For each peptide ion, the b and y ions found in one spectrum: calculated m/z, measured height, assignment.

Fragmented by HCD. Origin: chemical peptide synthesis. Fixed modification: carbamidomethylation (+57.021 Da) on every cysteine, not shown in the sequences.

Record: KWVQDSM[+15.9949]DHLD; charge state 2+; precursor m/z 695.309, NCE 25
414.250	17	b3
572.248	100	b9²⁺
628.790	100	b10²⁺
733.282	17	y6
976.368	17	y8
1075.436	33	y9
1261.515	17	y10

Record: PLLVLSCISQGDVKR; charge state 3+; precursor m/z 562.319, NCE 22
211.144	29	b2
324.228	14	b3
575.288	14	y10²⁺
631.830	29	y11²⁺
681.364	36	y12²⁺
737.906	100	y13²⁺
794.448	21	y14²⁺

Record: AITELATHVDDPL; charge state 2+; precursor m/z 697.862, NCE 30
185.128	25	b2
229.155	100	y2
286.176	9	b3
344.182	18	y3
415.219	12	b4
528.303	2	b5
599.340	4	b6
695.336	6	y6
796.384	7	y7
837.446	3	b8
867.421	22	y8
936.515	6	b9
980.505	14	y9
1051.542	9	b10
1109.547	7	y10
1166.569	46	b11
1210.595	21	y11

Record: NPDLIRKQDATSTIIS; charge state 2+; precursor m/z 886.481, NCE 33
212.103	92	b2
219.134	37	y2
327.130	51	b3
440.214	73	b4
532.285	16	y10²⁺
540.793	23	b9²⁺
553.298	30	b5
576.312	23	b10²⁺
626.836	27	b11²⁺
709.399	26	b6
720.876	100	b13²⁺
777.418	56	b14²⁺
833.960	26	b15²⁺
1080.580	53	b9
1151.617	19	b10

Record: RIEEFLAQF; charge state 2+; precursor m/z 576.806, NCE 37
166.086	67	y1
270.192	2	b2
294.145	7	y2
338.177	1	b5²⁺
365.182	2	y3
399.235	7	b3
528.278	40	b4
675.346	100	b5
788.430	86	b6
859.467	51	b7
987.526	12	b8

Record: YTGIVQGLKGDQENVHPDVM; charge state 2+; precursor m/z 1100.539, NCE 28
249.127	5	y2
265.118	5	b2
322.140	9	b3
435.224	16	b4
461.206	79	y4
534.292	12	b5
598.265	39	y5
662.351	11	b6
697.334	4	y6
719.372	6	b7
752.376	12	b14²⁺
801.910	7	b15²⁺
811.377	7	y7
832.456	9	b8
833.896	9	y15²⁺
870.439	100	b16²⁺
883.431	19	y16²⁺
918.966	5	b17²⁺
939.973	4	y17²⁺
960.551	10	b9
968.483	21	y18²⁺
976.479	61	b18²⁺
1017.573	4	b10
1019.007	9	y19²⁺
1026.013	68	b19²⁺
1068.478	14	y9
1132.600	12	b11
1183.505	5	y10
1240.526	33	y11
1368.621	17	y12
1389.701	8	b13
1481.705	4	y13
1538.727	19	y14
1602.812	23	b15
1666.785	7	y15
1739.871	34	b16
1765.854	5	y16

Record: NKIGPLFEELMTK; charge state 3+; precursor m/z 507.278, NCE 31
147.113	26	y1
243.145	11	b2
248.160	45	y2
255.655	26	b5²⁺
312.197	4	b6²⁺
356.229	13	b3
379.201	34	y3
413.251	35	b4
449.223	17	y7²⁺
492.285	31	y4
510.303	26	b5
514.774	3	b9²⁺
554.291	9	y9²⁺
582.802	3	y10²⁺
621.328	62	y5
623.388	85	b6
639.344	4	y11²⁺
703.392	20	y12²⁺
750.370	100	y6
770.456	15	b7
897.439	67	y7
1010.523	8	y8
1028.541	5	b9

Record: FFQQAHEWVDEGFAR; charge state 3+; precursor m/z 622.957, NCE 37
175.119	33	y1
246.156	10	y2
295.144	15	b2
393.224	7	y3
397.196	1	y7²⁺
423.203	5	b3
450.246	64	y4
551.261	1	b4
579.289	100	y5
622.298	3	b5
623.286	23	y10²⁺
658.805	4	y11²⁺
694.315	76	y6
722.834	1	y12²⁺
759.357	5	b6
786.863	1	y13²⁺
793.384	44	y7
860.397	6	y14²⁺
888.400	7	b7
979.463	66	y8
1074.479	2	b8
1108.506	48	y9
1245.565	20	y10
1316.602	14	y11
1444.660	2	y12

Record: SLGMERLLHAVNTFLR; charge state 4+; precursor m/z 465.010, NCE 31
175.119	15	y1
201.123	17	b2
288.203	12	y2
435.271	10	y3
441.240	6	b12³⁺
479.267	11	y8²⁺
490.284	13	y12³⁺
519.282	7	b9²⁺
533.964	4	y13³⁺
536.319	20	y4
552.972	100	y14³⁺
554.800	5	b10²⁺
590.666	13	y15³⁺
650.362	72	y5
734.923	5	y12²⁺
749.430	50	y6
800.443	1	y13²⁺
820.468	53	y7
828.954	4	y14²⁺
900.497	3	b8
957.526	2	y8

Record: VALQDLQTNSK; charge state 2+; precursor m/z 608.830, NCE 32
147.113	5	y1
171.113	58	b2
234.145	10	y2
284.197	12	b3
348.188	16	y3
412.255	3	b4
449.235	37	y4
467.235	9	y8²⁺
523.777	9	y9²⁺
527.282	3	b5
577.294	23	y5
640.366	1	b6
690.378	33	y6
805.405	100	y7
933.464	53	y8
1046.548	38	y9
1117.585	19	y10

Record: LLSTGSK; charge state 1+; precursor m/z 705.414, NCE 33
147.113	23	y1
227.175	19	b2
234.145	18	y2
291.166	47	y3
314.207	7	b3
392.214	60	y4
479.246	100	y5
592.330	21	y6

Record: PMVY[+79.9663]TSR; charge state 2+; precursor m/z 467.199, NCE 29
175.119	8	y1
229.101	28	b2
262.151	6	y2
328.169	4	b3
353.152	3	y5²⁺
363.199	5	y3
418.672	6	y6²⁺
571.199	2	b4
606.228	34	y4
705.297	100	y5
836.337	84	y6

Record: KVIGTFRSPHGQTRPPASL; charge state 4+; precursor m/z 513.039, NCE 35
110.071	32	imm. H
132.102	84	y1
219.134	66	y2
228.171	9	b2
341.255	7	b3
375.217	7	b10³⁺
387.224	2	y4
435.246	7	y8²⁺
445.266	5	b8²⁺
484.277	25	y5
493.793	5	b9²⁺
517.611	4	y14³⁺
522.627	5	b14³⁺
532.286	4	y10²⁺
551.294	4	y15³⁺
554.978	4	b15³⁺
562.322	12	b10²⁺
570.301	20	y16³⁺
587.329	4	b16³⁺
590.833	5	b11²⁺
607.995	66	y17³⁺
611.008	20	b17³⁺
624.328	4	y12²⁺
640.018	21	b18³⁺
641.018	37	y18³⁺
702.379	4	y13²⁺
741.425	25	y7
775.913	18	y14²⁺
826.437	11	y15²⁺
854.948	100	y16²⁺
869.484	12	y8
911.490	14	y17²⁺
926.505	32	y9

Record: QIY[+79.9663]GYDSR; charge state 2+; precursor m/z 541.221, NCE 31
175.119	6	y1
242.150	4	b2
262.151	100	y2
377.178	31	y3
420.650	2	y6²⁺
477.192	5	y7²⁺
540.241	15	y4
597.263	52	y5
840.292	72	y6
953.376	5	y7